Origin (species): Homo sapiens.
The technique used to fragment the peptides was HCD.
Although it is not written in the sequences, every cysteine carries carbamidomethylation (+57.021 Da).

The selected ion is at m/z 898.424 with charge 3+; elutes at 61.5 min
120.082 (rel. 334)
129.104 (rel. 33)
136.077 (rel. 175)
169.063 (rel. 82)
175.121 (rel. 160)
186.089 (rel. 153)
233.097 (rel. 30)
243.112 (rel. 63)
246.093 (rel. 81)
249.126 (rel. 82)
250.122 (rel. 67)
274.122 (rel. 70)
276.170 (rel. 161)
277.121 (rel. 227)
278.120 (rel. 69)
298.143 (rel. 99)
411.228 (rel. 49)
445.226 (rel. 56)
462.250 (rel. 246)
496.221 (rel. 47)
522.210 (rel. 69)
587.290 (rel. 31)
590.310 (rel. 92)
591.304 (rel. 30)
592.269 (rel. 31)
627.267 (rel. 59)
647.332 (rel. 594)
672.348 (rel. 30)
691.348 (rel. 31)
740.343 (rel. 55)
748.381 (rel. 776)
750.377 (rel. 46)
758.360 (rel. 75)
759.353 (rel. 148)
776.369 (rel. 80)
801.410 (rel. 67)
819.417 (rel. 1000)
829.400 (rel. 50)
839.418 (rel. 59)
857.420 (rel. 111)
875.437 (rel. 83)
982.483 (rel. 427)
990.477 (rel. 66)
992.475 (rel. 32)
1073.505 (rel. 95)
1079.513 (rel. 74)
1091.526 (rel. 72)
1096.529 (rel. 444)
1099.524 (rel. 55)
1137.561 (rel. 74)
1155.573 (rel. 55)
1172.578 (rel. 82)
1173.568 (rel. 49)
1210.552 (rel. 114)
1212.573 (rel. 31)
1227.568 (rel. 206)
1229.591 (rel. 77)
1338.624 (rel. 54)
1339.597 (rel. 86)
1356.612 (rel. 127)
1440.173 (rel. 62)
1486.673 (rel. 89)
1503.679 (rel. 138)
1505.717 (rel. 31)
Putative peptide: GQGSTTMLVDTVFEMNYATGQWTR
Chance of being right: 99%
Modifications: none
Monoisotopic mass: 2692.2261 Da
Intensity explained: 78%
Source protein: Negative elongation factor A (NELFA, Q9H3P2)
Precursor neutral mass: 2692.250 Da
Residues the ladder does not order: G1-Q2, S4-L8, D10-V12
Assigned peaks: y1 = 175.121, y2 = 276.170, y3 = 462.250, y4 = 590.310, y5 = 647.332, y6 = 748.381, y7 = 819.417, y8 = 982.483, y9 = 1096.529, y10 = 1227.568, y11 = 1356.612, y12 = 1503.679, b2 = 186.089, b3 = 243.112, b8 = 776.369, b9 = 875.437, y3-NH3 = 445.226, y7-H2O = 801.410, y10-NH3 = 1210.552, y11-NH3 = 1339.597, b2-NH3 = 169.063, b8-H2O = 758.360, b9-H2O = 857.420, b11-H2O = 1073.505, b12-H2O = 1172.578, internal-TM = 233.097, internal-MN = 246.093, internal-FE-CO = 249.126, internal-FE = 277.121, internal-FEMN = 522.210, imm F = 120.082, imm Y = 136.077